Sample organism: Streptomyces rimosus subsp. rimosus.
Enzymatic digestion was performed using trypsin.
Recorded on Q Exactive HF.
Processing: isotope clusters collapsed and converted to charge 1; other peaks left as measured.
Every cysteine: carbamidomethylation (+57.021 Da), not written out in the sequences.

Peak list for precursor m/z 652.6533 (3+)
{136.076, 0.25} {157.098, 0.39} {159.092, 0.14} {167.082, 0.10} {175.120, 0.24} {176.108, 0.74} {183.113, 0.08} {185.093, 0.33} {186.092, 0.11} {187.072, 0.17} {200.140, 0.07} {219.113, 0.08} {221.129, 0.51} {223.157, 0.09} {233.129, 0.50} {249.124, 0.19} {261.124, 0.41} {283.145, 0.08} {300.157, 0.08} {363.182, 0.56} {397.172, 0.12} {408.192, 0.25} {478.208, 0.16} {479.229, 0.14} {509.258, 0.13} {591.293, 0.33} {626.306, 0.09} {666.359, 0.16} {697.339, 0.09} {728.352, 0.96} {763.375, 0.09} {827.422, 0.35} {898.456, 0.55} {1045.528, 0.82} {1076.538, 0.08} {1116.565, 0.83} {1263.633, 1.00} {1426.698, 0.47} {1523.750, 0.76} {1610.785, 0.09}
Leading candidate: FTPSPYFAFAVHIDGMR
Confidence in the match: almost certain, 99%
PTMs: none | Precursor error: -1.0 ppm | Cleavages seen: 14 of 16 | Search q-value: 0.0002 | Protein: Cyclic pyranopterin monophosphate synthase 1 (moaA1, A0ABY3YUF3) | Residues: 119-135 | Precursor neutral mass: 1954.938 Da
Fragment annotation:
{136.076, 0.25} [imm. Y] {157.098, 0.39} [internal-PS-CO] {159.092, 0.14} [?] {167.082, 0.10} [internal-PS-H2O] {175.120, 0.24} [y1] {176.108, 0.74} [?] {183.113, 0.08} [?] {185.093, 0.33} [internal-PS] {186.092, 0.11} [?] {187.072, 0.17} [?] {200.140, 0.07} [?] {219.113, 0.08} [internal-FA] {221.129, 0.51} [a2] {223.157, 0.09} [?] {233.129, 0.50} [internal-PY-CO] {249.124, 0.19} [b2] {261.124, 0.41} [internal-PY] {283.145, 0.08} [?] {300.157, 0.08} [?] {363.182, 0.56} [y3] {397.172, 0.12} [?] {408.192, 0.25} [internal-PYF] {478.208, 0.16} [y4] {479.229, 0.14} [internal-PYFA] {509.258, 0.13} [?] {591.293, 0.33} [y5] {626.306, 0.09} [?] {666.359, 0.16} [?] {697.339, 0.09} [internal-PYFAFA] {728.352, 0.96} [y6] {763.375, 0.09} [?] {827.422, 0.35} [y7] {898.456, 0.55} [y8] {1045.528, 0.82} [y9] {1076.538, 0.08} [?] {1116.565, 0.83} [y10] {1263.633, 1.00} [y11] {1426.698, 0.47} [y12] {1523.750, 0.76} [y13] {1610.785, 0.09} [y14]